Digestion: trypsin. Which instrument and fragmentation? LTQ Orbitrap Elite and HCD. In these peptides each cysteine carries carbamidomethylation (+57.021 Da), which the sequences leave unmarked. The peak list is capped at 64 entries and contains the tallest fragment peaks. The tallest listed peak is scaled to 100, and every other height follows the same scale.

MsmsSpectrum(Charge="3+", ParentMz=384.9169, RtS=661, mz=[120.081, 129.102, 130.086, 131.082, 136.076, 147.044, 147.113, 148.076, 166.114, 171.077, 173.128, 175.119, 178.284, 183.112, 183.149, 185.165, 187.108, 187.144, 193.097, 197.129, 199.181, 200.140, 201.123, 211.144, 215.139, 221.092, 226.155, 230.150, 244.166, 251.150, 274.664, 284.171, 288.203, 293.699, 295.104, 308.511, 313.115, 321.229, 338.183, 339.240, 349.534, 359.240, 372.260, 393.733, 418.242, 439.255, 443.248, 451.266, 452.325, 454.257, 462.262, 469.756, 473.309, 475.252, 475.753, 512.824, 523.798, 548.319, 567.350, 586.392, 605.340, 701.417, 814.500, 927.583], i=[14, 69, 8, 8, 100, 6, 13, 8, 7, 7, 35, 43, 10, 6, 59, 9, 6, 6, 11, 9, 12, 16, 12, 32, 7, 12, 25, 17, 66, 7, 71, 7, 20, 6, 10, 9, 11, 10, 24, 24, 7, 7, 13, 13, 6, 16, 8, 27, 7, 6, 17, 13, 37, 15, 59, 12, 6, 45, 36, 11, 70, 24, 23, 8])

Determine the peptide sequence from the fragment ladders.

The 3+ precursor ion, m/z 384.9169, has neutral mass 1151.729 Da.

y series read C-terminus first; origin at water plus a proton (19.018):
y1 147.113: +128.095 = K
y2 244.166: +97.053 = P
y3 372.260: +128.094 = K
y4 473.309: +101.049 = T
y5 586.392: +113.083 = L/I
y6 701.417: +115.025 = D
y7 814.500: +113.083 = L/I
y8 927.583: +113.083 = L/I
The gap from the last y ion to the whole peptide (MH+) is 225.15, which corresponds to a gap (could be K + P, in either order)

b fragments, read from the N-terminus, starting with one proton (1.007):
b2 226.155: +225.148 = a gap (could be K + P, in either order)
b3 339.240: +113.085 = L/I
b4 452.325: +113.085 = L/I
b5 567.350: +115.025 = D

That gives <225.148>LLDLTKPK; these steps do not settle the rest. L stands for leucine or isoleucine, which have the same mass.

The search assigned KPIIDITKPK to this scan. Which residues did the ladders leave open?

The gap of 225.148 is KP, calculated 225.148.
The whole peptide comes to 1151.728 Da, against 1151.729 measured.

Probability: 99%
Peaks accounted for: y1-H2O at 129.10; y1-NH3 at 130.09; y1 at 147.11; b2 at 226.16; y2 at 244.17; y5++ at 293.70; b3-H2O at 321.23; b3 at 339.24; y3 at 372.26; internal PIID at 439.26; internal IDIT at 443.25; b4 at 452.33; y4 at 473.31; y9++ at 512.82; b5 at 567.35; y5 at 586.39; y6 at 701.42; y7 at 814.50; y8 at 927.58